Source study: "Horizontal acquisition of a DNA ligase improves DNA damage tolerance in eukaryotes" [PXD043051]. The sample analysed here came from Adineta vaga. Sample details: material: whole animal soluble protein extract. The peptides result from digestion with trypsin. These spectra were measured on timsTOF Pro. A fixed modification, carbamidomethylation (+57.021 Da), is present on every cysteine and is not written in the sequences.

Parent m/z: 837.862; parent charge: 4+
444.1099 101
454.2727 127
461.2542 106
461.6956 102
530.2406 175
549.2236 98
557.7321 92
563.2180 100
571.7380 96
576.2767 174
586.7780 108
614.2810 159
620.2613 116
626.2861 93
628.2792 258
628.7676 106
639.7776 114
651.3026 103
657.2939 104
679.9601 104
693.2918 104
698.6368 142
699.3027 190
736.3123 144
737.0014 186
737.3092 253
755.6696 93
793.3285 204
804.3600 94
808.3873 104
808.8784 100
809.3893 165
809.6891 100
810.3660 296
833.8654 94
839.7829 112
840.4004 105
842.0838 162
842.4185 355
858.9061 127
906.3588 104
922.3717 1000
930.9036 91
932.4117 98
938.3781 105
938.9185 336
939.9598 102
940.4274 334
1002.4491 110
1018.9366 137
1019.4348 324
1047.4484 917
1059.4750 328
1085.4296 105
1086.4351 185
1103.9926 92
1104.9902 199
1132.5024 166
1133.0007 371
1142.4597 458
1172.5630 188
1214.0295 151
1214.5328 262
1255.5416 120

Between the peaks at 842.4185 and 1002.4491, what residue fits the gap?
Measured gap 160.0306 versus residue mass 160.0306: a match to cysteine (C) with carbamidomethylation.

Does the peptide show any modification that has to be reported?
Nope.

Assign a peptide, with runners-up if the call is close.
1) KNAFDCGEYGIGCCTNSLELGCDCLGHIK (prob. 0.99)

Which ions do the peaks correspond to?
  454.27 y4
  461.25 b4
  461.70 b8²⁺
  530.24 y9²⁺
  563.22 b10-NH3²⁺
  571.74 b10²⁺
  576.28 b5
  586.78 y10²⁺
  626.29 y16³⁺
  628.28 b11²⁺
  651.30 y11²⁺
  698.64 y18³⁺
  736.31 b6
  793.33 b7
  808.39 y14²⁺
  809.69 y21³⁺
  842.42 y7
  858.91 y15²⁺
  922.37 b8
  938.92 y16²⁺
  1002.45 y8
  1018.94 y17²⁺
  1019.43 y17²⁺ M+1
  1047.45 y18²⁺
  1059.48 y9
  1085.43 b9
  1103.99 y19²⁺
  1132.50 y20²⁺
  1133.00 y20²⁺ M+1
  1142.46 b10
  1172.56 y10
  1214.03 y21²⁺
  1214.53 y21²⁺ M+1
  1255.54 b11